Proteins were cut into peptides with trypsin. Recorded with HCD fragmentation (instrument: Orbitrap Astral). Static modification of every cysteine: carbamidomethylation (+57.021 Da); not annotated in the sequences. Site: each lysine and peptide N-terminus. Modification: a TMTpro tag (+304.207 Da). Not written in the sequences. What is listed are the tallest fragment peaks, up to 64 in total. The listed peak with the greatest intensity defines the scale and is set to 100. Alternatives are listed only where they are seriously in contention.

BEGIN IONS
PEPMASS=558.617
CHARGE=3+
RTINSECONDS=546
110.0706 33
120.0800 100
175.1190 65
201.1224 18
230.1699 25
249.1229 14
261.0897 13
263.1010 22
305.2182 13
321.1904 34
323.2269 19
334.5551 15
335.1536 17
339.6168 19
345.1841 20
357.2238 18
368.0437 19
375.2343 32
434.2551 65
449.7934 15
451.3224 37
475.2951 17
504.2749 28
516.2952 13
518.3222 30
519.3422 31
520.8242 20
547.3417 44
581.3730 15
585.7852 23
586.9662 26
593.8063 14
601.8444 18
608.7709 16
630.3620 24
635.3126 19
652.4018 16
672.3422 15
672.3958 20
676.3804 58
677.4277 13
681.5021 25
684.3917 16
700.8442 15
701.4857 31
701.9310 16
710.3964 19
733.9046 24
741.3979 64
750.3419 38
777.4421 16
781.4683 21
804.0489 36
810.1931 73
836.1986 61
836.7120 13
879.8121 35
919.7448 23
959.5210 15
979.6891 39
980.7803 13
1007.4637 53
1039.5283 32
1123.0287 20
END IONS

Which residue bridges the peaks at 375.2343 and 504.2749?
The observed gap, 129.0406, agrees with the residue mass of glutamate (E), 129.0426.

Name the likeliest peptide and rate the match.
EIETFDMESLR (confidence 99%)

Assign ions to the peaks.
* 120.0800 = imm. F
* 175.1190 = y(1)
* 434.2551 = b(1)
* 676.3804 = b(3)
* 547.3417 = b(2)
* 750.3419 = y(6)
* 1039.5283 = b(6)
* 375.2343 = y(3)
* 519.3422 = a(2)
* 504.2749 = y(4)
* 635.3126 = y(5)
* 357.2238 = y(3)-H2O
* 777.4421 = b(4)